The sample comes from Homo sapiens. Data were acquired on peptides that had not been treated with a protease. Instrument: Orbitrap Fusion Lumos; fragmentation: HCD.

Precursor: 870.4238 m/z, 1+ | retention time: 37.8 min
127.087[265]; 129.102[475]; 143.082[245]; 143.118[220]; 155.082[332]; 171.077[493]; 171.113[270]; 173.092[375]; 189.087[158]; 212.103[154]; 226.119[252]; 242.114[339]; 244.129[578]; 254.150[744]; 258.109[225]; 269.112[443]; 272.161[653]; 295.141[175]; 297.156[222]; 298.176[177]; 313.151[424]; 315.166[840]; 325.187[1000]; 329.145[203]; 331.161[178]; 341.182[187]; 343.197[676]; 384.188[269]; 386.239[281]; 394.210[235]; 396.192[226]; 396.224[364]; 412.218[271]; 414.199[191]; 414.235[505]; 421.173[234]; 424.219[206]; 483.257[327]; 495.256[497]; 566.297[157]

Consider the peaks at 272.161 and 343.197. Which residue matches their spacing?
The separation is 71.036, consistent with alanine (A) at residue mass 71.037.

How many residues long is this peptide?
A total of 9 residues.

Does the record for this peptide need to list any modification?
No.

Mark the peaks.
mz,ion
325.187,b4-H2O
343.197,b4
272.161,b3
244.129,TAA internal
414.235,b5
269.112,y2
396.224,b5-H2O
483.257,b6-H2O
386.239,a5
171.113,b2
226.119,TAA-H2O internal
143.118,a2
331.161,TAAS internal

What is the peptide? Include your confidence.
AVTAASTSY
Conf.: very high
Competing matches: nothing close

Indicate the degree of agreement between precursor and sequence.
The calculated value is m/z 870.4203, and the resulting error is +4.0 ppm.

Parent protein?
RNA-binding protein 4 (RBM4, Q9BWF3), residues 295 to 303.

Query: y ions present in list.
y2.